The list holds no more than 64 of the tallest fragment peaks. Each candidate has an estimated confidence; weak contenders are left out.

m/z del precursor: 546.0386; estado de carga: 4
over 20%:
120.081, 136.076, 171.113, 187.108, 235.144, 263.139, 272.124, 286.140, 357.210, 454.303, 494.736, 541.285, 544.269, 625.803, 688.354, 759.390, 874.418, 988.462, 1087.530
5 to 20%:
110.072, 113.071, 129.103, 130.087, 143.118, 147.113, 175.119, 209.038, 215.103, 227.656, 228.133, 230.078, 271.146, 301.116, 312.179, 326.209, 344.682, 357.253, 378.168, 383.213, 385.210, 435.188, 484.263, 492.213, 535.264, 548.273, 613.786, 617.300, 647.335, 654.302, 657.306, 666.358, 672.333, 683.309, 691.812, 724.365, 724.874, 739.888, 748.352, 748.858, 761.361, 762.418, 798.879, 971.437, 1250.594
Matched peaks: 147.113 y1, 357.253 y3, 454.303 y4, 227.656 y4++, 544.269 b5, 613.786 b11++, 657.306 b12++, 129.103 y1-H2O, 130.087 y1-NH3, 326.209 y6-NH3++, 691.812 b13-H2O++, 748.352 b14-H2O++, 798.879 b15-H2O++, 110.072 H immonium, 748.858 b14-H2O++ M+1
Putative IDs: {"NAMRATVESHESSLTLPPIK": "high, 90%"}
Molecular formula: C93H157N27O31S
Calculated monoisotopic mass: 2180.1260 Da
Precursor mass error: -0.3 ppm
Share of listed intensity explained: 16%
Bond coverage: 6 of 19
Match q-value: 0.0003
Protein: [Pyruvate dehydrogenase (acetyl-transferring)] kinase isozyme 2, mitochondrial (Pdk2, Q9JK42)
Neutral mass: 2180.125 Da
Residues whose order the peaks leave open: N1-A5, T6-E11, S13-L16, P18-I19
Another precursor seems to contribute: LGDVYVNDAFGTAHR [z=3] - 171.113 b2, 175.119 y1, 286.140 b3, 312.179 y2, 385.210 b4, 484.263 y4, 541.285 y5, 548.273 b5, 688.354 y6, 759.390 y7, 874.418 y8, 988.462 y9, 1087.530 y10, 1250.594 y11

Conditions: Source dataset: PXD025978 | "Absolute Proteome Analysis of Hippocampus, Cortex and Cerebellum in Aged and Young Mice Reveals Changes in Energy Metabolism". Organism: Mus musculus. Experimental condition: strain: C57BL/10J; extract: SDS lysate, MED FASP LysC and trypsin digest. Digestion protease: trypsin. Setup: Q Exactive HF, HCD.